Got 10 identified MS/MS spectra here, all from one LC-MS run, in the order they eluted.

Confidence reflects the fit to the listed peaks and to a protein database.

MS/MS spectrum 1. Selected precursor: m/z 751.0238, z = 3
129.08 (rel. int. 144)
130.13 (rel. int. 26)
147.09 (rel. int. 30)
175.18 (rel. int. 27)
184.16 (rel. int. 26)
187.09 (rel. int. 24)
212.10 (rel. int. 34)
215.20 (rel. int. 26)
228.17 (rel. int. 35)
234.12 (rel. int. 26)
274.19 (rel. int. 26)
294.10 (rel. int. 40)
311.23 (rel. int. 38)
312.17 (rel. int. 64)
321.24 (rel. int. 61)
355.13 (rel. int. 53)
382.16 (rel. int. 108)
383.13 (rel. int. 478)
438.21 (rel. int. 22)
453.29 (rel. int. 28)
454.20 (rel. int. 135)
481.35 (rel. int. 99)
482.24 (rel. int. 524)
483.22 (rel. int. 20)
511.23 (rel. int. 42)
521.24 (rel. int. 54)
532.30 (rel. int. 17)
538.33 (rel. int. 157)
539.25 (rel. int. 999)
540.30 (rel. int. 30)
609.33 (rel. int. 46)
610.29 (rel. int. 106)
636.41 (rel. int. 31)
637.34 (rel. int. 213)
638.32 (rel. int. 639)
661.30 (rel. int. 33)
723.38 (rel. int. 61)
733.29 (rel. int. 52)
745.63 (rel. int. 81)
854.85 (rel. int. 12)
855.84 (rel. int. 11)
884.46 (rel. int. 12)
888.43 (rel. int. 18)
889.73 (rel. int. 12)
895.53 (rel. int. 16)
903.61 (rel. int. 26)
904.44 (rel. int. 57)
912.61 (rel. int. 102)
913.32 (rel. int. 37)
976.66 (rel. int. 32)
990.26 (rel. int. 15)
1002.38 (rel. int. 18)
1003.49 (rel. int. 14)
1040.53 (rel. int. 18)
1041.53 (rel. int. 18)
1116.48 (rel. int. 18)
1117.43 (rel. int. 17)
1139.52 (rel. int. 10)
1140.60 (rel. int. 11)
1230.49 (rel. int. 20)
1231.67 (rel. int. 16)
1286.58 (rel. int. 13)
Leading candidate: (+42.01)-SGLKPETEHNNNNIEEEVR, probable, 90%
PTMs: acetylation on the N-terminus; Elemental formula: C92H147N29O37; Calculated monoisotopic mass: 2250.0513 Da; Matched intensity: 11%; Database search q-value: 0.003; Observed mass: 2250.050 Da
Identified fragments:
- 637.34: b6-NH3
- 912.61: y15^2
- 511.23: b9^2
- 661.30: y5
- 976.66: y16^2
- 636.41: b6-H2O
- 175.18: y1
- 274.19: y2
- 187.09: b2
- 1116.48: y9

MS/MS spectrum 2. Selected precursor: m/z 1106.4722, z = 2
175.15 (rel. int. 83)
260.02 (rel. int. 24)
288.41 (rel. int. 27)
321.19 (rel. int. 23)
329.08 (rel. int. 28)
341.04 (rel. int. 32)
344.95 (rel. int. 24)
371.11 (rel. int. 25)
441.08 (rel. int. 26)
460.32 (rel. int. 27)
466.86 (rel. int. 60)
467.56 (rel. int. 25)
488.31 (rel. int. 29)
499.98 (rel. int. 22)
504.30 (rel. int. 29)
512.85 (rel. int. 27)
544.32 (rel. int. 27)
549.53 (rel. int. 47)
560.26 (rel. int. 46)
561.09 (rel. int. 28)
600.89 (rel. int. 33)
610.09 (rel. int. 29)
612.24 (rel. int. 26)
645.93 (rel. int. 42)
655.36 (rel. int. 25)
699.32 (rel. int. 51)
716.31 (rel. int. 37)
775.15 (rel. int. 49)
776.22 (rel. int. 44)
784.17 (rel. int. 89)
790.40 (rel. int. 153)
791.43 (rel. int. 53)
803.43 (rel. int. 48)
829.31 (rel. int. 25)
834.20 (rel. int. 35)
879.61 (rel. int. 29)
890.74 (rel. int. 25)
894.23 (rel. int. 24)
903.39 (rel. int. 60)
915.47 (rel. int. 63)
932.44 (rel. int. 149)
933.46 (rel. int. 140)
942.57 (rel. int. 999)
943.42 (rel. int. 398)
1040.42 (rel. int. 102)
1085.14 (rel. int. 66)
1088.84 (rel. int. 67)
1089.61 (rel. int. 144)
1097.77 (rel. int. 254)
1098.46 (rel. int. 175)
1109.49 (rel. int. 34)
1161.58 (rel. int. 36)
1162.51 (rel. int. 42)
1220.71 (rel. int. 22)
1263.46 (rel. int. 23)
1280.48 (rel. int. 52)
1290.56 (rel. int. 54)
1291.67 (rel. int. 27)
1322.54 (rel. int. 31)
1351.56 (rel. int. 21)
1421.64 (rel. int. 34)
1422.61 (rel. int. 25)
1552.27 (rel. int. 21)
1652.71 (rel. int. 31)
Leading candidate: AAADGMEQMEMDESRGGTGLR, probable, 90%
PTMs: none; Elemental formula: C85H142N28O35S3; Calculated monoisotopic mass: 2210.9355 Da; Matched intensity: 51%; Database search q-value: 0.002; Observed mass: 2210.930 Da
Identified fragments:
- 942.57: y17^2
- 1097.77: parent-H2O^2
- 1098.46: parent-NH3^2
- 932.44: y9
- 784.17: y14^2
- 175.15: y1
- 915.47: y9-NH3
- 1290.56: y12-NH3
- 1280.48: b12
- 699.32: y7-NH3
- 803.43: y8
- 560.26: y6
- 716.31: y7
- 1161.58: y11-NH3
- 1421.64: y13-NH3
- 1652.71: b15
- 329.08: b4
- 1291.67: y12-NH3 iso1
- 1422.61: y13-NH3 iso1
- 1263.46: b12-NH3

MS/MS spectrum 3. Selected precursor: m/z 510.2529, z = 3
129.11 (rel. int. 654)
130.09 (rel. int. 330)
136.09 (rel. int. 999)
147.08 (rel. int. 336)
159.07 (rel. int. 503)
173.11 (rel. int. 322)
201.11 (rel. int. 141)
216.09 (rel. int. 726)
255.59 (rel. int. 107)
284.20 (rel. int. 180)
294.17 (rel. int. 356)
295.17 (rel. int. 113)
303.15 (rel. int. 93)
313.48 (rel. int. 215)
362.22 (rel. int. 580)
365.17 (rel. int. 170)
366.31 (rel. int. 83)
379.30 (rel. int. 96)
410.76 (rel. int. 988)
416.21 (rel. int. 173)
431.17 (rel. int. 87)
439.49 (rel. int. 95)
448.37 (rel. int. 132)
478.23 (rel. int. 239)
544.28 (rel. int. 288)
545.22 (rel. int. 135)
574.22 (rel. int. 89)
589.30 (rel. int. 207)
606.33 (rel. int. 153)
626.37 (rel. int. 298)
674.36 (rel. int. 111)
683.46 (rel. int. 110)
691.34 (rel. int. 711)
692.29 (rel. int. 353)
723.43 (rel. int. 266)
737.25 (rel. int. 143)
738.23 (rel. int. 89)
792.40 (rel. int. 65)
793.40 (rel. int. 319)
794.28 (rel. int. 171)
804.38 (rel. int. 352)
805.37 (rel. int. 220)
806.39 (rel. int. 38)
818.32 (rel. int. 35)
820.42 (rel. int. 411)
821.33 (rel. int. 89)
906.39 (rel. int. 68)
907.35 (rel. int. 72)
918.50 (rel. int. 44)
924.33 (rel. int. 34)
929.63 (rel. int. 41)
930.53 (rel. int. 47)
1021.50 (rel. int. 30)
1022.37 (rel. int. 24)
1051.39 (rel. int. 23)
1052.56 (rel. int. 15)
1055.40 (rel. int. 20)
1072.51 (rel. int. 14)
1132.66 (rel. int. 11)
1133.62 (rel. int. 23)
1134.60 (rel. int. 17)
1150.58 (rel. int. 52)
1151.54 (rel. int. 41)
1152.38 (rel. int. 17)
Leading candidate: YSKENDWQLAFK, confident, 99%
PTMs: none; Elemental formula: C71H101N17O21; Calculated monoisotopic mass: 1527.7358 Da; Matched intensity: 40%; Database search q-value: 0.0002; Observed mass: 1527.737 Da
Identified fragments:
- 136.09: imm Y
- 129.11: y1-H2O
- 362.22: b3-NH3
- 159.07: imm W
- 294.17: y2
- 147.08: y1
- 478.23: y4
- 589.30: y5-NH3
- 365.17: y3
- 606.33: y5
- 737.25: b6
- 674.36: y11-H2O^2
- 379.30: b3
- 574.22: b9-NH3^2 or b9-H2O^2
- 738.23: b6 iso1
- 907.35: y7
- 906.39: b7-NH3
- 792.40: y6
- 1150.58: y9
- 1151.54: y9 iso1
- 1021.50: y8
- 1022.37: y8 iso1
- 1133.62: y9-NH3
- 1051.39: b8
- 1134.60: y9-NH3 iso1
- 1052.56: b8 iso1

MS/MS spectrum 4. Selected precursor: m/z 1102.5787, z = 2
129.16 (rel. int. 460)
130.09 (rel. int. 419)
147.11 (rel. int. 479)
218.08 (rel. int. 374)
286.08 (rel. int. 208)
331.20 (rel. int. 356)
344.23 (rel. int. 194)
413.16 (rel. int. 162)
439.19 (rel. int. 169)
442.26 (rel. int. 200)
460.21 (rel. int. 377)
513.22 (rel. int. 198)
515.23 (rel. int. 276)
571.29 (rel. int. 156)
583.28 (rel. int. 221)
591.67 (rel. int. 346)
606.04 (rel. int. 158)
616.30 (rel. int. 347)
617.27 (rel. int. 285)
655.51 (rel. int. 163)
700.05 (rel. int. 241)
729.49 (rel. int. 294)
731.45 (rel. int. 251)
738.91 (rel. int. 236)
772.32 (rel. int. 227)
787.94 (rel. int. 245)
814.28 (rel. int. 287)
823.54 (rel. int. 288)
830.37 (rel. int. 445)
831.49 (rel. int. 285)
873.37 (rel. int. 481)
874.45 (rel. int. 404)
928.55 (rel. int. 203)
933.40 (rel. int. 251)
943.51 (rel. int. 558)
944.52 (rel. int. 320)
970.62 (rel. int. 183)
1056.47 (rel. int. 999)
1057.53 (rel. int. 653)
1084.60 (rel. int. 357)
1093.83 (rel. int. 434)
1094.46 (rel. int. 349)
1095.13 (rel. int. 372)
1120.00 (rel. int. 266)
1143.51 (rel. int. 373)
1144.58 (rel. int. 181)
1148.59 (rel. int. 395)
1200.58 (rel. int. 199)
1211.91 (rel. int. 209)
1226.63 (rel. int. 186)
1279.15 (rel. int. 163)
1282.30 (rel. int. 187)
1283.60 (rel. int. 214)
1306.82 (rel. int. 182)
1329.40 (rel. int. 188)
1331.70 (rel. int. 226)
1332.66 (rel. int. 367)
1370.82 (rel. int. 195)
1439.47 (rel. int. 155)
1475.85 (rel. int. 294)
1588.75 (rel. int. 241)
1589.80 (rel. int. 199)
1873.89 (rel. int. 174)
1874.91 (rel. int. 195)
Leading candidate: RMQNSNVLISGMSGLGVEIAK, confident, 99%
PTMs: none; Elemental formula: C92H162N28O30S2; Calculated monoisotopic mass: 2203.1453 Da; Matched intensity: 57%; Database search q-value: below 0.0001; Observed mass: 2203.143 Da
Identified fragments:
- 1056.47: b9
- 1057.53: b9 iso1
- 943.51: b8
- 873.37: y9
- 147.11: y1
- 129.16: a1
- 830.37: b7
- 1093.83: parent-H2O^2
- 1148.59: y12
- 460.21: y4
- 218.08: y2
- 1143.51: b10
- 331.20: y3
- 1094.46: parent-NH3^2
- 616.30: y6
- 944.52: b8 iso1
- 729.49: y7
- 823.54: b16^2
- 617.27: b5
- 831.49: b7 iso1
- 731.45: b6
- 1588.75: b15
- 1331.70: b12
- 442.26: y4-H2O
- 1589.80: b15 iso1
- 1200.58: b11
- 513.22: b4-NH3
- 1874.91: b18 iso1
- 1144.58: b10 iso1
- 1873.89: b18

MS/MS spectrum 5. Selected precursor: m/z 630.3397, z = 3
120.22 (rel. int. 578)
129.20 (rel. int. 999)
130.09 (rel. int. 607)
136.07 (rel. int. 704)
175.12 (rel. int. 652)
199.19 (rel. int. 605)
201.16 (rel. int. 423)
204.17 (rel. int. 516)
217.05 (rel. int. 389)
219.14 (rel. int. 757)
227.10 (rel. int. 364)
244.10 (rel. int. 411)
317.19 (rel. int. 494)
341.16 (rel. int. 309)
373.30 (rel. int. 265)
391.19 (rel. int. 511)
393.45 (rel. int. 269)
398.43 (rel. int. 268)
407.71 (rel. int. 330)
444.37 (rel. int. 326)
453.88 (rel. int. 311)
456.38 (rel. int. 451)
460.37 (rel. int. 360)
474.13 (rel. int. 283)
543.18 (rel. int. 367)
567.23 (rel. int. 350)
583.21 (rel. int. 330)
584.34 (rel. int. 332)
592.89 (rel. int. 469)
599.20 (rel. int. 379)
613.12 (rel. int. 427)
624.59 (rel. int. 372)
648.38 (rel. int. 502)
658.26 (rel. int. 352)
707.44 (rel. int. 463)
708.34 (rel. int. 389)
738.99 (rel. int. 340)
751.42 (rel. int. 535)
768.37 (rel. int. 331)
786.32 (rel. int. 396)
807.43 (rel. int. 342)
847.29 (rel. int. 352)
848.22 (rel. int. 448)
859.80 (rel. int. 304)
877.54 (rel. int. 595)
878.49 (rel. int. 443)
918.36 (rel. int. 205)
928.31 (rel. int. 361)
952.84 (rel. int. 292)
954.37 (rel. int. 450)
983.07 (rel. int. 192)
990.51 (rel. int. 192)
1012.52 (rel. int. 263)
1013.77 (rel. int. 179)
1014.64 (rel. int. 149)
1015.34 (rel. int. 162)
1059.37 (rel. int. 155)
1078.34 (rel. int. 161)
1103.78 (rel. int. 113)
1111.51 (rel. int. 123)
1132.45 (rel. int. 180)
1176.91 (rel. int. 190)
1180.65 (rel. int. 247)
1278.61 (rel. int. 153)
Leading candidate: TAGSPENEIIAVNYLLGK, probable, 90%
PTMs: none; Elemental formula: C84H137N21O28; Calculated monoisotopic mass: 1887.9942 Da; Matched intensity: 21%; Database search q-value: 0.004; Observed mass: 1887.997 Da
Identified fragments:
- 136.07: imm Y
- 877.54: y8
- 204.17: y2
- 317.19: b4 or y3
- 707.44: y6
- 786.32: b8
- 624.59: parent-H2O^3
- 543.18: b6
- 768.37: b8-H2O
- 1012.52: b10
- 990.51: y9
- 1278.61: b13-H2O
- 1103.78: y10

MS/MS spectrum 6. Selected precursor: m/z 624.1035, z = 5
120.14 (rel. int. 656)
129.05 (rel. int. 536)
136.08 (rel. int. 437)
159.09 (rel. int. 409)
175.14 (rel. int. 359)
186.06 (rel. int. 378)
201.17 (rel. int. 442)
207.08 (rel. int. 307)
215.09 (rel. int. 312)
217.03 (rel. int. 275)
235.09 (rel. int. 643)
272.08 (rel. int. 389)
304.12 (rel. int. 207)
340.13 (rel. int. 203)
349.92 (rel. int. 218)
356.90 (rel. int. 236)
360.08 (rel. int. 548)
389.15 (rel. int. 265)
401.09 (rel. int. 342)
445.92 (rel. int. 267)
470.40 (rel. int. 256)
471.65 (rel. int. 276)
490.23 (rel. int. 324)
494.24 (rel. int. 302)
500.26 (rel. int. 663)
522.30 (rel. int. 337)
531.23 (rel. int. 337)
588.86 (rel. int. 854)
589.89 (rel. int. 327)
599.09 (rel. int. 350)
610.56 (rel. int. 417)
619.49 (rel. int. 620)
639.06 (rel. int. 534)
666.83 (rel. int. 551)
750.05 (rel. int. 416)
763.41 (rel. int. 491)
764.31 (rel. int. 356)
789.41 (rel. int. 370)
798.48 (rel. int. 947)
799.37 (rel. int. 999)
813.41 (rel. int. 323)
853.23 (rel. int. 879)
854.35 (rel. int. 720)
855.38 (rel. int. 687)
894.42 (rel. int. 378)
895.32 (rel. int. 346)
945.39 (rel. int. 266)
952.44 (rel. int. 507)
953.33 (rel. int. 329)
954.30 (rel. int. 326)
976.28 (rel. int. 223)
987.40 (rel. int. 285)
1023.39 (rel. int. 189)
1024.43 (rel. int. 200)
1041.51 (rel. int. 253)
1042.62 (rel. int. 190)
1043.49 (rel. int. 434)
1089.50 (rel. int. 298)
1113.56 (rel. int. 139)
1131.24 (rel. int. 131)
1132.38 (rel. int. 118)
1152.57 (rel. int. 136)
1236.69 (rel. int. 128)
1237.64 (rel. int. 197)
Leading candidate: MGPNAGFRPFVPHIPFDFHVCEMAFPR, confident, 99%
PTMs: none; Elemental formula: C146H206N38O33S3; Calculated monoisotopic mass: 3115.4772 Da; Matched intensity: 23%; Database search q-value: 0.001; Observed mass: 3115.481 Da
Identified fragments:
- 798.48: y13^2
- 853.23: y7
- 120.14: imm F
- 952.44: y8
- 750.05: y6 or y12^2
- 272.08: y2
- 175.14: y1
- 401.09: y3-H2O
- 953.33: y8 iso1
- 490.23: y4
- 1089.50: y9
- 470.40: b13^3
- 1236.69: y10

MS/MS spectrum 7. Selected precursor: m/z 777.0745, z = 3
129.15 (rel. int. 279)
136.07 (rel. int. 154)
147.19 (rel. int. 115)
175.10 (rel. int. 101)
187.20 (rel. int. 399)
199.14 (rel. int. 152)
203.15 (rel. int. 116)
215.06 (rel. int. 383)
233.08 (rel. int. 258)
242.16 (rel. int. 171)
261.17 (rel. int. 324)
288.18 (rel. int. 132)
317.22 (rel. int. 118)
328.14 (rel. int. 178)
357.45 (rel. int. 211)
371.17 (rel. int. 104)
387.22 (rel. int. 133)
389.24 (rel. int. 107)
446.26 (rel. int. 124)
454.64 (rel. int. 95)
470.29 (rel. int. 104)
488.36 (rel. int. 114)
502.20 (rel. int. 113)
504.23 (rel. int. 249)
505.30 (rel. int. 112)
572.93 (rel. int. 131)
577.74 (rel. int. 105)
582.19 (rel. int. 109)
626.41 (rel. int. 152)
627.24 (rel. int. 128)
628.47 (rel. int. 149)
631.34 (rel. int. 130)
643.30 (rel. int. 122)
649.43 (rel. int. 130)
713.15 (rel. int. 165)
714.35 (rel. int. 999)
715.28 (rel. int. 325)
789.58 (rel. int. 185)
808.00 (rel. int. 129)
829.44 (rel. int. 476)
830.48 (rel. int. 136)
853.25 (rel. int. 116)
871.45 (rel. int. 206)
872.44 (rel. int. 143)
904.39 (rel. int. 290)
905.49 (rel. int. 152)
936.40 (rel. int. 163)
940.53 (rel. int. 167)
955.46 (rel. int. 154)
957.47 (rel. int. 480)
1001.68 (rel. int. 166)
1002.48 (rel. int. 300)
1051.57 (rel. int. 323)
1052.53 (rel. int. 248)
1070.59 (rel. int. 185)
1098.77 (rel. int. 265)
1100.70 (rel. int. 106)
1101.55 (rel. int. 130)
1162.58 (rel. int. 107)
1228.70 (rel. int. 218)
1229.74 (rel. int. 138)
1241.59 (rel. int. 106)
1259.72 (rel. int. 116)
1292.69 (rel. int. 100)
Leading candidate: AKDQDILSMVSALQDPETVLR, confident, 99%
PTMs: none; Elemental formula: C99H169N27O35S; Calculated monoisotopic mass: 2328.1995 Da; Matched intensity: 38%; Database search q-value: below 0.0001; Observed mass: 2328.202 Da
Identified fragments:
- 714.35: y6
- 957.47: y8
- 829.44: y7
- 715.28: y6 iso1
- 1002.48: b9
- 1228.70: y11
- 871.45: b8
- 1070.59: y9
- 872.44: b8 iso1
- 1229.74: y11 iso1
- 830.48: y7 iso1
- 387.22: y3
- 288.18: y2
- 1101.55: b10
- 643.30: a6
- 1259.72: b12
- 488.36: y4
- 1241.59: b12-H2O
- 470.29: y4-H2O
- 175.10: y1

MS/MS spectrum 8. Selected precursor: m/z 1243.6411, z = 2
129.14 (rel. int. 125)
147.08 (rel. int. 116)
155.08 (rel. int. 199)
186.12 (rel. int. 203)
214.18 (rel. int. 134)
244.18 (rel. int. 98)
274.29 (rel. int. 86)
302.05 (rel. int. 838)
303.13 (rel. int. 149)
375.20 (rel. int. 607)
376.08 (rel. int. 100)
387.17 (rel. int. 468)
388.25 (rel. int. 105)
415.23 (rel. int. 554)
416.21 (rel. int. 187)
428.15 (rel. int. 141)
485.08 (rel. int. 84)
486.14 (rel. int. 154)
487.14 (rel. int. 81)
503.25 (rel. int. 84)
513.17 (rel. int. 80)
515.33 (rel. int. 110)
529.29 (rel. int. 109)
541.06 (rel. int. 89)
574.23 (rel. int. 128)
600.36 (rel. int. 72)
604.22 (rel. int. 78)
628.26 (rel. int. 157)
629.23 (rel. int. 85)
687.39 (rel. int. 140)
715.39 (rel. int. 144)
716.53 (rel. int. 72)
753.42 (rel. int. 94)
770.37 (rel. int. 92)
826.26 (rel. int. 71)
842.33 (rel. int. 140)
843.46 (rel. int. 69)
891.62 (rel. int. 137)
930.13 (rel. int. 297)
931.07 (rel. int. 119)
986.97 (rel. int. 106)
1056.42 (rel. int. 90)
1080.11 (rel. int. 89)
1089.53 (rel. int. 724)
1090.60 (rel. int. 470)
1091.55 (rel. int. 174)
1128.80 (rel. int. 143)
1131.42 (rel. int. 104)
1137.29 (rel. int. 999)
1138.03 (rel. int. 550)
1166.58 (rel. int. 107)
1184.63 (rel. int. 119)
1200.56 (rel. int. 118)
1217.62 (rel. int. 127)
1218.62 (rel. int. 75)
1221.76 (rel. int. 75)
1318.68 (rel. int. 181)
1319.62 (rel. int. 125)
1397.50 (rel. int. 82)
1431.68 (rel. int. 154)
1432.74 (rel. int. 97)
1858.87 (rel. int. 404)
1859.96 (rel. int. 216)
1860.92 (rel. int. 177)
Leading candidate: NVPGFLPTNDLTQPTGFLAQPMK, confident, 99%
PTMs: none; Elemental formula: C113H176N28O33S; Calculated monoisotopic mass: 2485.2675 Da; Matched intensity: 52%; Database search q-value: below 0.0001; Observed mass: 2485.268 Da
Identified fragments:
- 1137.29: y21^2
- 1089.53: y10
- 375.20: y3
- 1090.60: y10 iso1
- 1858.87: y17
- 930.13: y17^2
- 1859.96: y17 iso1
- 186.12: a2
- 1318.68: y12
- 628.26: b6
- 1431.68: y13
- 486.14: y4-NH3
- 687.39: y6
- 891.62: y8
- 214.18: b2
- 574.23: y5
- 1217.62: y11
- 129.14: y1-H2O
- 1319.62: y12 iso1
- 1200.56: y11-NH3
- 147.08: y1
- 515.33: b5
- 986.97: y18^2
- 376.08: y3 iso1
- 1432.74: y13 iso1
- 629.23: b6 iso1
- 503.25: y4
- 1218.62: y11 iso1
- 826.26: b8

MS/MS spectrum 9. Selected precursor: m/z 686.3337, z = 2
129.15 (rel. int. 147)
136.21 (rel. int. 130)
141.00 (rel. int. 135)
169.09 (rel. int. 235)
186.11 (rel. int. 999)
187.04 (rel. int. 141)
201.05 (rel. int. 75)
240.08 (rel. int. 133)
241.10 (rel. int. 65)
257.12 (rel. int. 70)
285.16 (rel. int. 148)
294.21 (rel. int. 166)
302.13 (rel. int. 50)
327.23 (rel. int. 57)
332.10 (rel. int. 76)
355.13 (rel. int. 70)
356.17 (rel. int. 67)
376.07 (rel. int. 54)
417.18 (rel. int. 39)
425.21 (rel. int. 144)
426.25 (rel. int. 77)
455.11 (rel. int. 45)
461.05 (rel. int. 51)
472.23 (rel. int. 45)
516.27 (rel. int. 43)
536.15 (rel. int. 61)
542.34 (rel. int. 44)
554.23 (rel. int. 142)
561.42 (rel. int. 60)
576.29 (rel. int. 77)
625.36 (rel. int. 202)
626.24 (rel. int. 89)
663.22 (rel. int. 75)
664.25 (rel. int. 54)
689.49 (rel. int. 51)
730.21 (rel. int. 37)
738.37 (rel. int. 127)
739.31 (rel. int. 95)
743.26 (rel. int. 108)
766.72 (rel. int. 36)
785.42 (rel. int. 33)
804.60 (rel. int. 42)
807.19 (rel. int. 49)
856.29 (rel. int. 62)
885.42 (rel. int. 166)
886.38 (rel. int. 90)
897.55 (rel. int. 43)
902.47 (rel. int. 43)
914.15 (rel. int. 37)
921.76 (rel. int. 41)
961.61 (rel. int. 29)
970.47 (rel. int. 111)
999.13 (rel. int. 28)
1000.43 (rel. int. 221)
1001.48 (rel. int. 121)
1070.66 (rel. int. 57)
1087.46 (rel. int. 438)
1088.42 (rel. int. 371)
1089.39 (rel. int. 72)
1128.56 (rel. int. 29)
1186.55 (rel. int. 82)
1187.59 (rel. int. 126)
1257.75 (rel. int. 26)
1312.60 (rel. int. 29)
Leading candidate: ANVSDFLAEMFK, confident, 99%
PTMs: none; Elemental formula: C62H94N14O19S; Calculated monoisotopic mass: 1370.6540 Da; Matched intensity: 60%; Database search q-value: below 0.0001; Observed mass: 1370.653 Da
Identified fragments:
- 186.11: b2
- 1087.46: y9
- 1088.42: y9 iso1
- 169.09: b2-NH3
- 1000.43: y8
- 625.36: y5
- 294.21: y2
- 885.42: y7
- 285.16: b3
- 129.15: y1-H2O
- 425.21: y3
- 554.23: y4
- 738.37: y6
- 1001.48: y8 iso1
- 886.38: y7 iso1
- 626.24: y5 iso1
- 1186.55: y10
- 257.12: a3
- 355.13: b4-NH3
- 536.15: y4-H2O

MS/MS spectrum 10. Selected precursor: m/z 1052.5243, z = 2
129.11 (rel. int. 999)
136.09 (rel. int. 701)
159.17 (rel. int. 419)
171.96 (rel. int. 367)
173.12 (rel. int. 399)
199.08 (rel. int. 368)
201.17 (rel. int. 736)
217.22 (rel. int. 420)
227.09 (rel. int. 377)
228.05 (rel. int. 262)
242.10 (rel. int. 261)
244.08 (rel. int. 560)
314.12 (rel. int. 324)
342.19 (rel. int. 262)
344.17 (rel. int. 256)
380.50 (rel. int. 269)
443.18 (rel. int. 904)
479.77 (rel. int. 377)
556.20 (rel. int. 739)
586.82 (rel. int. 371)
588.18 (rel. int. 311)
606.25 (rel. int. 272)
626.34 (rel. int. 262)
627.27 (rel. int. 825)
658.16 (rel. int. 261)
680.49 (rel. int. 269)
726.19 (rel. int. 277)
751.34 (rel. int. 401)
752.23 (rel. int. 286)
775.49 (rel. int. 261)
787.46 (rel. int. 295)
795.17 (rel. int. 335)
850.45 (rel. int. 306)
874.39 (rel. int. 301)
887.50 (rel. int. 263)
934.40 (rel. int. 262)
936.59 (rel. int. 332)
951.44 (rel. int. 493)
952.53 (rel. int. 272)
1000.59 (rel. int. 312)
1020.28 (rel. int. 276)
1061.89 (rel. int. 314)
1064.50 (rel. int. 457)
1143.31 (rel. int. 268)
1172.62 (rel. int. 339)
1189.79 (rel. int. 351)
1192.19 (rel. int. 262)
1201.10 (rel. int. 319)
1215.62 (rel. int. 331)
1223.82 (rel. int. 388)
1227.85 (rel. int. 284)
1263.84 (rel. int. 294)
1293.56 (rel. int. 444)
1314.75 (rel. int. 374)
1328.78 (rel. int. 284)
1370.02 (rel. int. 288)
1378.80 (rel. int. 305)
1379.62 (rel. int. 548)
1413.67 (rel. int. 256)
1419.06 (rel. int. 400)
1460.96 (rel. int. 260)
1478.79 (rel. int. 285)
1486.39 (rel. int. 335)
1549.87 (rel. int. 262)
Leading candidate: (-17.03)-QMAEIAVNSILTVADM(+15.99)DRK, confident, 99%
PTMs: cyclisation to pyroglutamate on the N-terminus and oxidation on M16; Elemental formula: C88H150N24O31S2; Calculated monoisotopic mass: 2103.0340 Da; Matched intensity: 27%; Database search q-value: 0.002; Observed mass: 2103.034 Da
Identified fragments:
- 129.11: y1-H2O
- 443.18: b4
- 627.27: b6
- 556.20: b5
- 951.44: y8
- 1064.50: y9
- 751.34: y6
- 314.12: b3
- 850.45: y7
- 1378.80: y12
- 726.19: b7
- 952.53: y8 iso1
- 934.40: y8-NH3

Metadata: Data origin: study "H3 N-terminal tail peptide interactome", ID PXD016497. Species: Xenopus laevis. The sample: material: egg extract; extract: biotinylated H3.3 N-terminal tail peptide pull-down, streptavidin beads. Digestion protease: trypsin. MS2 spectra: HCD, acquired on Orbitrap Fusion. Fragment tolerance: 0.5 m/z.